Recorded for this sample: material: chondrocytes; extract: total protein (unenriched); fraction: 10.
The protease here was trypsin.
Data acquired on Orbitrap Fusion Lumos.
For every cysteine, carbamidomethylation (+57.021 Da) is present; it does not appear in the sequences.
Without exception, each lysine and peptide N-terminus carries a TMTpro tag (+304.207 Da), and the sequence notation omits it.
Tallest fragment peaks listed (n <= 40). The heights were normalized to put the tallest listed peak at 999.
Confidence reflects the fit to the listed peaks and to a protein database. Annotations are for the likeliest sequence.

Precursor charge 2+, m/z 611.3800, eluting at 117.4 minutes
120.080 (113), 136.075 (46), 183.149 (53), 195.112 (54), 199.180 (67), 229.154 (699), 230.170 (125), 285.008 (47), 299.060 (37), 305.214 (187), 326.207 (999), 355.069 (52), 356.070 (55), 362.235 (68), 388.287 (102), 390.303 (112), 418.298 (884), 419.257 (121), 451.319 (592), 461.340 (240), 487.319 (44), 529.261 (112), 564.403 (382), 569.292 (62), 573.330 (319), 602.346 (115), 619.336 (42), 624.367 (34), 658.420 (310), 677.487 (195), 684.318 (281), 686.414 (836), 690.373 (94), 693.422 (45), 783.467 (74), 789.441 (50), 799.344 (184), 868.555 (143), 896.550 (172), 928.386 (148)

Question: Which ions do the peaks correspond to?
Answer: [(229.154, "y(2) +PL"), (326.207, "y(3) +P"), (362.235, "b(1) +G"), (419.257, "b(2) +G"), (573.330, "b(4) +PG"), (686.414, "b(5) +L"), (783.467, "b(6) +P"), (896.550, "b(7) +L"), (658.420, "a(5)"), (868.555, "a(7)"), (305.214, "whole tag")]

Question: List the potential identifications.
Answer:
1. GGPGLPLPPL (99%)

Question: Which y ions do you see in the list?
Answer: y2 and y3.